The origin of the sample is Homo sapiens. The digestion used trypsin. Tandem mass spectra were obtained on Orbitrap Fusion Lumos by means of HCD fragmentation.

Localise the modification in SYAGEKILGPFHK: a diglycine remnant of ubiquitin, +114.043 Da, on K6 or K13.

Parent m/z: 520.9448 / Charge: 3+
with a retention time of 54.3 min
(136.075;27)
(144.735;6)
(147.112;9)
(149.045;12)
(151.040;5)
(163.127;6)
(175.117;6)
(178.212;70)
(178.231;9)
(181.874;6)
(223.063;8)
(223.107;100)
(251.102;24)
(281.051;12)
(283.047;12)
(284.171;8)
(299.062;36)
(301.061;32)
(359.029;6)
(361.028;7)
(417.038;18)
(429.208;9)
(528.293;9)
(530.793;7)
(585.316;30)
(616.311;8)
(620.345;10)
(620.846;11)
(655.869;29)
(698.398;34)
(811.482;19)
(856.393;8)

Modification at K6 explains y5 at 585.316, y6 at 698.398 and y7 at 811.482; modification at K13 does not. SYAGEK[GG]ILGPFHK, with K6 as the site.

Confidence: very high
Fragment matches: 136.075: imm. Y, 147.112: y1, 223.107: a2, 251.102: b2, 284.171: y2, 429.208: internal GEK[GG], 528.293: y4, 585.316: y5, 620.345: y10++, 620.846: y10++ 13C, 655.869: y11++, 698.398: y6, 811.482: y7